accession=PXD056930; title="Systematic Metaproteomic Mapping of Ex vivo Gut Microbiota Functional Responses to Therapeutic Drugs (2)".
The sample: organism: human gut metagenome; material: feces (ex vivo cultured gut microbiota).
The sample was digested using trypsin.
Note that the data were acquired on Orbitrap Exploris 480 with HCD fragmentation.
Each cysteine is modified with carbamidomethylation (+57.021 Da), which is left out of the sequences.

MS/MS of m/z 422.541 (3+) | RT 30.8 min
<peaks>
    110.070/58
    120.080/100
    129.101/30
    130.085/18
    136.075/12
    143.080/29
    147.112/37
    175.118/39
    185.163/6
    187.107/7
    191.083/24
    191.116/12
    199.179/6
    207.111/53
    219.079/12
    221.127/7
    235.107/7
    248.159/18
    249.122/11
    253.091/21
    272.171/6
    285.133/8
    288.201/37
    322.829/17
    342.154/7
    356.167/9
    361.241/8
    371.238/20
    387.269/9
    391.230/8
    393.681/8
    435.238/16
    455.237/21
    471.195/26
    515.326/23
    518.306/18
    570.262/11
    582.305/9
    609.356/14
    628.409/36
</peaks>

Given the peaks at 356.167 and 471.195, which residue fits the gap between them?
It works out to 115.028, which fits aspartate (D) (residue mass 115.027).

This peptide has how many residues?
The peptide is 10 residues long.

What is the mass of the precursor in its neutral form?
It is 1264.601 Da, since (m/z − 1.00728) × 3 gives that value.

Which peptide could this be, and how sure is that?
AFHDVNFM[+15.9949]LR (prob. 0.99)

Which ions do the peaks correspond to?
175.118 -> y1, 288.201 -> y2, 435.238 -> y3, 582.305 -> y4, 356.167 -> b3, 471.195 -> b4, 570.262 -> b5, 371.238 -> y3-CH4SO, 518.306 -> y4-CH4SO, 191.116 -> a2, 110.070 -> imm H, 120.080 -> imm F

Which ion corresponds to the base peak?
The identity of the m/z 120.080 peak is imm F: the immonium ion of phenylalanine.

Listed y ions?
y1, y2, y3 and y4.

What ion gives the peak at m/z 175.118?
mz=175.118; ion=y1; description=the last residue (R), charge 1+

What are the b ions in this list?
b3, b4 and b5.